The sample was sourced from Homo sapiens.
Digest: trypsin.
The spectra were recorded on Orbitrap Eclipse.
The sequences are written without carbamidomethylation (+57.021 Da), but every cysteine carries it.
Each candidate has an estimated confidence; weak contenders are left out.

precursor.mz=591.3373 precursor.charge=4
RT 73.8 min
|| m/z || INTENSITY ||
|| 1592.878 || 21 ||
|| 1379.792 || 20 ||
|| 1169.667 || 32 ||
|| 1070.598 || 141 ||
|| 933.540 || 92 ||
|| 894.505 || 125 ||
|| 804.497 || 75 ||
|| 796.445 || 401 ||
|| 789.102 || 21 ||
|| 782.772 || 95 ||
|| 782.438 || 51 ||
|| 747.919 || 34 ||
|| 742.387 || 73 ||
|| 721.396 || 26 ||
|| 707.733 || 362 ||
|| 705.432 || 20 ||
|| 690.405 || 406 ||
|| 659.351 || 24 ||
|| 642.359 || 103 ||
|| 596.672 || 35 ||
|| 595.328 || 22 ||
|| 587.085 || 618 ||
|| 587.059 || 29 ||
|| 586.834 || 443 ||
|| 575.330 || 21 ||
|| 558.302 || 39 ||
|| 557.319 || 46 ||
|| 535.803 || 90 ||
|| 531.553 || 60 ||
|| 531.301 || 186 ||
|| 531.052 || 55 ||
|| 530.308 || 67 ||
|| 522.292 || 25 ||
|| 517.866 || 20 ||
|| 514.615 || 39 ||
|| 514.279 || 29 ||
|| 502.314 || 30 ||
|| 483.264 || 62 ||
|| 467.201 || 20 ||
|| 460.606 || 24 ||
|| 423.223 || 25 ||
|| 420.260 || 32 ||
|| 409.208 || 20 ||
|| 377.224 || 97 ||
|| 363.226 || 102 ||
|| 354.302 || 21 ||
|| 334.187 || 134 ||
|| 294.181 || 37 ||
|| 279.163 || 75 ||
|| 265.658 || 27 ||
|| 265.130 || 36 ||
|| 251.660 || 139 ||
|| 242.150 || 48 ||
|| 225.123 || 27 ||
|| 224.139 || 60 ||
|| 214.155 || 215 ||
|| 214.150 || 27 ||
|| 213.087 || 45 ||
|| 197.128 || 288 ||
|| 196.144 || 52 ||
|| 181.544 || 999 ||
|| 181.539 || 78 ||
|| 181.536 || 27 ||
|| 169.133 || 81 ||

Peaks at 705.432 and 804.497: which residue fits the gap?
Observed 99.065, residue mass 99.068, matched to valine (V).

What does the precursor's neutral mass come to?
2361.320 Da, where the mass equals 4 times (m/z − 1.00728).

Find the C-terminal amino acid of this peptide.
K = lysine.

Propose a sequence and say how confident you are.
QIPVHPVPDPLVHEVLNLAFK
Conf.: 0.99
Alternatives: n/a

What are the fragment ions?
169.133: internal PV-CO, 197.128: internal PV, 213.087: internal PD, 214.155: a2, 224.139: b2-H2O, 225.123: b2-NH3, 242.150: b2, 279.163: b5-H2O(2+), 294.181: y2, 334.187: internal PVH, 377.224: b7-H2O(2+), 409.208: internal PVPD, 420.260: b4-H2O, 423.223: internal PDPL, 460.606: y12(3+), 483.264: b9-H2O(2+), 522.292: internal PDPLV, 530.308: internal PVHPV, 531.052: y19(4+), 531.301: y14(3+), 535.803: y9(2+), 557.319: b5-H2O, 558.302: b5-NH3, 575.330: b5, 586.834: precursor-H2O(4+), 587.085: precursor-NH3(4+), 596.672: y16(3+), 642.359: y17(3+), 659.351: internal PDPLVH, 690.405: y12(2+), 705.432: y6, 707.733: y19(3+), 747.919: y13(2+), 796.445: y14(2+), 804.497: y7, 894.505: y16(2+), 933.540: y8, 1070.598: y9, 1169.667: y10, 1379.792: y12